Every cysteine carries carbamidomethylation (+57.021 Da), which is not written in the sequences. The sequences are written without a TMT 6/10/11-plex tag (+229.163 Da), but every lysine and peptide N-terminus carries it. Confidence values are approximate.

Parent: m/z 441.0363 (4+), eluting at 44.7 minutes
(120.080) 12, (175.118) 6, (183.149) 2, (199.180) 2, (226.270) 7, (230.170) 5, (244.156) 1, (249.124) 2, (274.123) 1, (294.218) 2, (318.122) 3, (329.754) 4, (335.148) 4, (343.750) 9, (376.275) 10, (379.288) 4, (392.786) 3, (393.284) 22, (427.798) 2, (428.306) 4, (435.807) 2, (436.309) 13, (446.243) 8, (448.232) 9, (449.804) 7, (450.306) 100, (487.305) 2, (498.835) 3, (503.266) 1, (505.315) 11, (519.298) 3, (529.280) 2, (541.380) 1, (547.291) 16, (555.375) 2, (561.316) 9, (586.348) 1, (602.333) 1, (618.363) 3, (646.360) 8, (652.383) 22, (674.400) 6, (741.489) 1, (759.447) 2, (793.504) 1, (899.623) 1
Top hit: KVVNPLFEK
Probability: 0.99
PTMs: only the fixed ones | Elemental formula: C75[13C]12H144N15[15N]3O19 | Calculated monoisotopic mass: 1760.1169 Da | Precursor mass error: -0.4 ppm | Bond coverage: 8 of 8 | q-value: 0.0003 | From protein: Large ribosomal subunit protein eL8 (RPL7A, P62424) | Order taken from the database: none
Assignments:
  120.080 immonium F
  230.170 whole tag
  244.156 y2-18^2
  294.218 b1^2
  343.750 b2^2
  376.275 y1
  393.284 b3^2
  450.306 b4^2
  487.305 y2-18
  498.835 b5^2
  505.315 y2
  555.375 b6^2
  652.383 y3

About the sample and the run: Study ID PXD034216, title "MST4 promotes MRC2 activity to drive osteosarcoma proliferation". The analysed material came from Homo sapiens. Experimental condition: strain: SaOS-2; material: osteosarcoma cells; tmt mix: MST4 overexpression and empty vector control, three replicates each. The digest was prepared with trypsin. Tandem mass spectra were obtained on Orbitrap Fusion by means of HCD fragmentation.